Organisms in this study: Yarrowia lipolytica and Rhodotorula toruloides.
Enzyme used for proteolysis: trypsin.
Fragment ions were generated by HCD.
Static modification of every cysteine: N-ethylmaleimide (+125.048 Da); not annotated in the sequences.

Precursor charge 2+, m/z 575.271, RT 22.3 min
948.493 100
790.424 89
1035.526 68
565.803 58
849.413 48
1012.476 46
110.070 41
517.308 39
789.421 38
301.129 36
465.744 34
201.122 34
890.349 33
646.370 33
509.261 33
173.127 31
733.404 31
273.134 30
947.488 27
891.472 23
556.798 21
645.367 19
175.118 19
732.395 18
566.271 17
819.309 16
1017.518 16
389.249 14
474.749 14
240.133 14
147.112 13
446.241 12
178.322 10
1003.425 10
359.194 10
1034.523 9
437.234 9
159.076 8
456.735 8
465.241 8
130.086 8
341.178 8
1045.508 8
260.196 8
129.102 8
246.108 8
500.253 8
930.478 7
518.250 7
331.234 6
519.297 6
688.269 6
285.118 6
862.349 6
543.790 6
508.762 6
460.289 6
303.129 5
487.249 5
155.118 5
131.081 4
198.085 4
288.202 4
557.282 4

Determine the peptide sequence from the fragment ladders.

Precursor (2+) at m/z 575.271: neutral mass 1148.527 Da.

From the C-terminus, the y series, with water plus one proton (19.018) as its origin:
y1 147.112: +128.094 = K
y2 260.196: +113.084 = L/I
y3 331.234: +71.038 = A
y5 519.297: +188.063 = a gap, perhaps G + M, or S + T
y? 849.413: +330.116 = a gap, not read here
y? 1012.476: +163.063 = Y
Step from the last y ion to MH+: 137.06 = H

b ions, from the N-terminus, starting at a proton (1.007):
b2 301.129: +300.122 = a gap, perhaps H + Y, or N + W
b? 688.269: +387.140 = a gap, not read here
b? 819.309: +131.040 = M
b? 890.349: +71.040 = A
b? 1003.425: +113.076 = L/I
Whole peptide (MH+, less water) minus the last b ion: 128.10 = K

Given the precursor mass, the b ion at 688.269 and the y ion at 519.297 break bonds that are 57.02 apart: G

What the steps support is HY[330.116 Da]GMALK; they leave the rest open. L is written for L/I.

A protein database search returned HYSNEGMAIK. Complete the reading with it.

Gap 330.116 -> SNE (330.118)
Total: 1148.528 Da calculated, 1148.527 Da from the precursor.

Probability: 0.99
Explained peaks:
  147.11 y1
  260.20 y2
  331.23 y3
  519.30 y5
  849.41 y8
  1012.48 y9
  301.13 b2
  688.27 b6
  819.31 b7
  890.35 b8
  1003.43 b9
  129.10 y1-H2O
  130.09 y1-NH3
  273.13 a2
  862.35 a8
  566.27 p-H2O²⁺
  110.07 immonium H
Likely co-fragmented peptide: LSGTGSQGATIR (2+, m/z 574.31): y1 175.12, b2 201.12, y2 288.20, b4 359.19, y3 389.25, y4 460.29, y5 517.31, y6 645.37, y7 732.40, y8 789.42, y10 947.49, y11 1034.52